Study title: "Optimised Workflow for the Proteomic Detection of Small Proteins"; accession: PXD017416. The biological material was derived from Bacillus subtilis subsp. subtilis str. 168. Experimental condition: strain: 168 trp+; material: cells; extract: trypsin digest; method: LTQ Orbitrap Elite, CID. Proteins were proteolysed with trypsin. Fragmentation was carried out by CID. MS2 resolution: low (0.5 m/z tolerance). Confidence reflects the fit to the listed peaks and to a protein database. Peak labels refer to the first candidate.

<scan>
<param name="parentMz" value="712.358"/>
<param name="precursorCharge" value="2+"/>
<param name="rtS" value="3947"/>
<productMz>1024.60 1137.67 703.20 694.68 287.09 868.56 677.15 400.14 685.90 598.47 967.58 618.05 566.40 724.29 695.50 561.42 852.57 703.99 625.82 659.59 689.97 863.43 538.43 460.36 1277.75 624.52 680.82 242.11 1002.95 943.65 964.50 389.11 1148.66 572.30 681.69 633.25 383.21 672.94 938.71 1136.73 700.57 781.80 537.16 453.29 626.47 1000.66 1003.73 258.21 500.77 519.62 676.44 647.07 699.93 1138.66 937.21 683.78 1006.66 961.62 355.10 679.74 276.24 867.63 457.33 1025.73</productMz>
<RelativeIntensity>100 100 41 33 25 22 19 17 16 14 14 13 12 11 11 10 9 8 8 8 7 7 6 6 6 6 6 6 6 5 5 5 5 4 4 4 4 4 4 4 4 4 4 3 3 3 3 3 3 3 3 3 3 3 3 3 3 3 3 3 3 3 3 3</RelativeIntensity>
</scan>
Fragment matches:
ion	m/z
y2 +EK	276.24
y4 +AL	460.36
y5 +T	561.42
y6 +Y	724.29
y7 +Q	852.57
y8 +D	967.58
y9 +G	1024.60
y10 +L	1137.67
b2 +[Carbamidomethyl]-TQ	287.09
b3 +L	400.14
b4 +G	457.33
b5 +D	572.30
b7 +QY	863.43
b8 +T	964.50
b10 +AL	1148.66
b11 +E	1277.75
y2-18	258.21
y9-18	1006.66
b3-17	383.21
prec-18^2	703.20
y9 M+1	1025.73
y10 M+1	1138.66
Top candidate: [Carbamidomethyl]-TQLGDQYTALEK - more likely than not
Neutral mass: 1422.701 Da